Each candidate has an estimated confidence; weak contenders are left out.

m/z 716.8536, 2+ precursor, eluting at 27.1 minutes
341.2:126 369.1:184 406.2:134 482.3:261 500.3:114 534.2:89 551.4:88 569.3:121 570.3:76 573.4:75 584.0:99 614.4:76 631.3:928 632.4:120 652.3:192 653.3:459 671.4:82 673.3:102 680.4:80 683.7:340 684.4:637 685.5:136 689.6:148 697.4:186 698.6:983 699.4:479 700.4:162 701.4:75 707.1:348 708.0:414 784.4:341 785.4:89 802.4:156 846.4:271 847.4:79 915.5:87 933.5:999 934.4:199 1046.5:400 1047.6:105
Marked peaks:
933.5: y10
631.3: y7
708.0: precursor-H2O^2
1046.5: y11
784.4: b8-H2O
846.4: y9
482.3: b5-H2O
934.4: y10 13C
652.3: y14^2
697.4: b7-H2O
369.1: b4-H2O
802.4: b8
406.2: y4
569.3: b6-H2O
632.4: y7 13C
500.3: b5
1047.6: y11 13C
534.2: y6
915.5: y10-H2O
847.4: y9 13C
614.4: y7-NH3
573.4: y12^2
Top candidate: EGTVLSQSPGAGSSR
Reliability: very strong
PTMs: none; Molecular formula: C57H97N19O24; Calculated monoisotopic mass: 1431.6954 Da; Share of listed intensity explained: 55%; Bond coverage: 8 of 14; Protein match: non-specific serine/threonine protein kinase (stk, Q182R7); Position in protein: 513-527; Species: Clostridioides difficile; Order taken from the database: G2-T3, Q7-S8, G10-A11, G12-R15

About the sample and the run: Species of origin: Clostridioides difficile 630. Experimental condition: strain: 630Δerm; material: cells; extract: cytosolic protein fraction; medium: brain heart infusion (BHI) complex medium; time: late exponential phase; internal standard: 15N-labelled cells grown on 15N-CDCM. enzyme=trypsin. Instrument: LTQ Orbitrap Velos (fragmentation by CID). Fragment masses are of low resolution, good to about 0.5 m/z.